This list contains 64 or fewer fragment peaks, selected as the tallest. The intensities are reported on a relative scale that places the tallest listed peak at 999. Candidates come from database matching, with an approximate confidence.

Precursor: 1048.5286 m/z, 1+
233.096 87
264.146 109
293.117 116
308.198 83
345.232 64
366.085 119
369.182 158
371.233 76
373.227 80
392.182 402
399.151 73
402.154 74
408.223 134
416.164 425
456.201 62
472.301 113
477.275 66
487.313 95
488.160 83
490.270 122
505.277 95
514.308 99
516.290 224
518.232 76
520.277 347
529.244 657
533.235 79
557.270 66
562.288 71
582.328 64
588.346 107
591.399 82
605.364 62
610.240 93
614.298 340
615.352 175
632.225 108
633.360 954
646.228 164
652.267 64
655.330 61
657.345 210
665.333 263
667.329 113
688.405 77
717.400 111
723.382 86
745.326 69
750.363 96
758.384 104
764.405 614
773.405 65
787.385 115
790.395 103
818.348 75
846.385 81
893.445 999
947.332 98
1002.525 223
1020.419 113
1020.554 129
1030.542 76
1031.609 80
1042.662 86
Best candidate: VYEKIMEH
Certainty: almost certain
Molecular formula: C47H73N11O14S
Calculated mass: 1047.5059 Da
Precursor error: +14.7 ppm
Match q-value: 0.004
Organism: Homo sapiens
Precursor neutral mass: 1047.521 Da
Order taken from the database: V1-E3
Labelled peaks:
int(YE): 293.117
int(EKI): 371.233
int(KIM): 373.227
b3: 392.182
y3: 416.164
b4: 520.277
y4: 529.244
a5: 605.364
b5-H2O: 615.352
b5: 633.360
y5: 657.345
b6: 764.405
b7: 893.445

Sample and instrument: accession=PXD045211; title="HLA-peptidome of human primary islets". Species of origin: Homo sapiens. Which protease was used? None; the peptides were measured undigested. For these measurements the instrument was timsTOF SCP.